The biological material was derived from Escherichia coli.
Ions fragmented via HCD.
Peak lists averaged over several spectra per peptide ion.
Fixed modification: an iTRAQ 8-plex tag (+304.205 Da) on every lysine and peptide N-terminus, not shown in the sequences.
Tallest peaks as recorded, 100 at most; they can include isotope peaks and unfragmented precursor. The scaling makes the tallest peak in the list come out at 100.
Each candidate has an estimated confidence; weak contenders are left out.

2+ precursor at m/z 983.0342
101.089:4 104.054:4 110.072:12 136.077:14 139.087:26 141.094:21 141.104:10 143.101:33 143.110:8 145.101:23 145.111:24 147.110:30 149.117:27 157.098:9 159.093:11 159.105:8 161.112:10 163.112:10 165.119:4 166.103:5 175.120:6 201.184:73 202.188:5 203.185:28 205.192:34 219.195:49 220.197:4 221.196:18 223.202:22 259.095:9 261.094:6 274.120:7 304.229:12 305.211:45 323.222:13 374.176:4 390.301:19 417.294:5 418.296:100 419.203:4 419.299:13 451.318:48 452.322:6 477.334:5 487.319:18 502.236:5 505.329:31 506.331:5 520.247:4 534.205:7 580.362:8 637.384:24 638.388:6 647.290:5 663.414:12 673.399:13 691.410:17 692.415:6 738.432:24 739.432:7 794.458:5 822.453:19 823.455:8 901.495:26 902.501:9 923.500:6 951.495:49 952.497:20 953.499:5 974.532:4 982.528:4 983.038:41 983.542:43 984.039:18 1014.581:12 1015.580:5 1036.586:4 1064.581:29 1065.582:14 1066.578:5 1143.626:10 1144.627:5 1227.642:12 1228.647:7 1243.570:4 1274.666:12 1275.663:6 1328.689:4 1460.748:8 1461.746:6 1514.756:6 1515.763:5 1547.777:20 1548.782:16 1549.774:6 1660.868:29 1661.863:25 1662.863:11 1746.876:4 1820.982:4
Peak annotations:
104.054 immonium M
136.077 immonium Y
159.093 immonium W
261.094 int ME
274.120 int SW
305.211 tag ion
374.176 int MEI
390.301 a1
418.296 b1
419.299 b1 isotope
451.318 y1
452.322 y1 isotope
477.334 a2
487.319 b2-H2O
505.329 b2
506.331 b2 isotope
534.205 int SWME
580.362 y2
637.384 y3
638.388 y3 isotope
663.414 a3
673.399 b3-H2O
691.410 b3
692.415 b3 isotope
738.432 y4
739.432 y4 isotope
794.458 a4
822.453 b4
823.455 b4 isotope
901.495 y5
902.501 y5 isotope
923.500 a5
951.495 b5
952.497 b5 isotope
953.499 b5 2nd isotope
983.038 precursor^2
983.542 precursor^2 isotope
984.039 precursor^2 2nd isotope
1014.581 y6
1015.580 y6 isotope
1036.586 a6
1064.581 b6
1065.582 b6 isotope
1066.578 b6 2nd isotope
1143.626 y7
1144.627 y7 isotope
1227.642 b7
1228.647 b7 isotope
1274.666 y8
1275.663 y8 isotope
1328.689 b8
1460.748 y9
1461.746 y9 isotope
1514.756 b10
1515.763 b10 isotope
1547.777 y10
1548.782 y10 isotope
1549.774 y10 2nd isotope
First choice: ISWMEIYTGEK
P(correct): 99%
Alternatives: none found
Mods: only the fixed ones
Elemental formula: C76[13C]14H141N19[15N]2O25S
Share of listed intensity explained: 58%
Organism: Escherichia coli
Order taken from the database: none